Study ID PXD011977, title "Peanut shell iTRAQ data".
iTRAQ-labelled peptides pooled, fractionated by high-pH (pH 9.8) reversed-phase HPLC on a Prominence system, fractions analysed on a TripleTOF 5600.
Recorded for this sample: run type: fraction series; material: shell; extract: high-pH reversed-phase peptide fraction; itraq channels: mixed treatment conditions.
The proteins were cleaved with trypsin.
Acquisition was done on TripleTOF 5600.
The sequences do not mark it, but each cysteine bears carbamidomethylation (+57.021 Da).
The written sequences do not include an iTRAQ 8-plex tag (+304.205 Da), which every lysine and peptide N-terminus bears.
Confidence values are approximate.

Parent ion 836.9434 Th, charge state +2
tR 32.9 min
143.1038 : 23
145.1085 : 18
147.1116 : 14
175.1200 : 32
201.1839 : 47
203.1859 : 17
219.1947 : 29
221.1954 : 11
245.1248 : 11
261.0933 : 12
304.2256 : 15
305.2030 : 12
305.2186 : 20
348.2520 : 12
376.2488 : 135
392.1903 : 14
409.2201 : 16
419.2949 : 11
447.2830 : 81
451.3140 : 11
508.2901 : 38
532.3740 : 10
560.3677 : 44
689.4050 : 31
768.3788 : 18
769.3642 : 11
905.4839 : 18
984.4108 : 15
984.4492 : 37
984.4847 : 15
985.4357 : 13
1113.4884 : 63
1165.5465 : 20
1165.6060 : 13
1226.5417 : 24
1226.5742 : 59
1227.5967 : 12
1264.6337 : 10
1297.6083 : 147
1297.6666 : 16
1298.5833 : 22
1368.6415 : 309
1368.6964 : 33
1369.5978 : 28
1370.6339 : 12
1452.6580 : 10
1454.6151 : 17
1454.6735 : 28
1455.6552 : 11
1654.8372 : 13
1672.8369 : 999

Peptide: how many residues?
Number of residues: 12.

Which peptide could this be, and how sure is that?
AAIESEMEVFSR
Confidence in the match: high

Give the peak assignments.
175.1200 = y1; 245.1248 = y2-NH3; 348.2520 = a1; 376.2488 = b1; 392.1903 = y3-NH3; 409.2201 = y3; 419.2949 = a2; 447.2830 = b2; 508.2901 = y4; 532.3740 = a3; 560.3677 = b3; 689.4050 = b4; 768.3788 = y6; 905.4839 = b6; 984.4492 = y8; 1113.4884 = y9; 1226.5742 = y10; 1264.6337 = b9; 1297.6083 = y11

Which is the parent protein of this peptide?
SLH domain-containing protein (Ahy_B05g073956, A0A444YXI4), residues 717 to 728; it is shared, with other genes numbering 1.